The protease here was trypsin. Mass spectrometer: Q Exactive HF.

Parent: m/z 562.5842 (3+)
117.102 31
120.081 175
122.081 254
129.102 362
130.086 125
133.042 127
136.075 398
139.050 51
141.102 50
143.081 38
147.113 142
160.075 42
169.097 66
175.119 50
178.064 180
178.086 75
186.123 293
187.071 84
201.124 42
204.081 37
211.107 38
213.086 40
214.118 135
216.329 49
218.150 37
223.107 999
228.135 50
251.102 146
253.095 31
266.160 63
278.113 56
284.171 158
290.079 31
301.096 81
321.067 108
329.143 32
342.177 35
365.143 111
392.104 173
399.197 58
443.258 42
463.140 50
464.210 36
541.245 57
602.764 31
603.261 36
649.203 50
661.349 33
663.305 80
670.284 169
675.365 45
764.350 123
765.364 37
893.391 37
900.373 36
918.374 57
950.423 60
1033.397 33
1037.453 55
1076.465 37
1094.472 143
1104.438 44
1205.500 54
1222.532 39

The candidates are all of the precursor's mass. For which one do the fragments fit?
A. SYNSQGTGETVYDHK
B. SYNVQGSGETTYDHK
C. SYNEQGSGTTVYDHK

The answer is B. Matched b and y ions by option: 5 for A, 13 for B and 5 for C.

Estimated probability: 0.99
Fragment assignments: 223.107 a2, 136.075 imm Y, 129.102 y1-H2O, 186.123 internal NV-CO, 284.171 y2, 251.102 b2, 1094.472 y10, 147.113 y1, 214.118 internal NV, 130.086 y1-NH3, 764.350 y6, 365.143 b3, 187.071 internal GE, 663.305 y5, 266.160 y2-H2O, 950.423 y8, 399.197 y3, 278.113 internal YN, 1037.453 y9, 1205.500 y11-NH3, 228.135 internal VQ, 1222.532 y11, 1076.465 y10-H2O, 893.391 y7, 603.261 y11-NH3++, 464.210 b4, 342.177 internal NVQ, 602.764 y11-H2O++